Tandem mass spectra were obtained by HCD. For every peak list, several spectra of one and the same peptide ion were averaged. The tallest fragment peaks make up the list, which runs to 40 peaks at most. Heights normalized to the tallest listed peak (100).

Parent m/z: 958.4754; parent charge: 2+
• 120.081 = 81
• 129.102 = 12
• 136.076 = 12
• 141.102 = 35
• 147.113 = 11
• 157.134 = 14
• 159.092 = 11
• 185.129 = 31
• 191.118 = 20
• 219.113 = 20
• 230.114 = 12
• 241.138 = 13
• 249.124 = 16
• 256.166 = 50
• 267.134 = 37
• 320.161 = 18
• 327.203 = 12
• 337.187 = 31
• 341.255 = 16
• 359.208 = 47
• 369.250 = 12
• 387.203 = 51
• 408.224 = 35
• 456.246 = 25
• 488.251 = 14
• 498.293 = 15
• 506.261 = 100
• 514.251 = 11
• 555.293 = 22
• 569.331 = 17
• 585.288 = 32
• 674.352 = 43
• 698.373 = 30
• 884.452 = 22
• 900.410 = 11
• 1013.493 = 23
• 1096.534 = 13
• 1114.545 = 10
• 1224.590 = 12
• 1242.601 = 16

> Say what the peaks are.
267.13 y2 +FT; 506.26 y5 +PAA; 674.35 y7 +PA; 185.13 b2 +LA; 256.17 b3 +A; 369.25 b4 +I; 498.29 b5 +E; 569.33 b6 +A; 698.37 b7 +E; 884.45 b8 +W; 1013.49 b9 +E; 1114.55 b10 +T; 1242.60 b11 +Q; 249.12 y2-H2O; 320.16 y3-H2O; 488.25 y5-H2O; 1096.53 b10-H2O; 1224.59 b11-H2O; 157.13 a2; 341.26 a4; 191.12 internal AF-CO; 219.11 internal AF; 230.11 internal TQ; 337.19 internal PAPA; 387.20 internal PAAF; 408.22 internal PAPAA; 555.29 internal PAPAAF; 120.08 imm F; 159.09 imm W

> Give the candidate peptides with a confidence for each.
LAAIEAEWETQPAPAAFT - secure

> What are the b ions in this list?
b2, b3, b4, b5, b6, b7, b8, b9, b10 and b11.

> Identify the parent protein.
Cytochrome bd-I ubiquinol oxidase subunit 1 (cydA, P0ABJ9), residues 253 to 270.

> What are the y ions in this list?
y2, y5 and y7.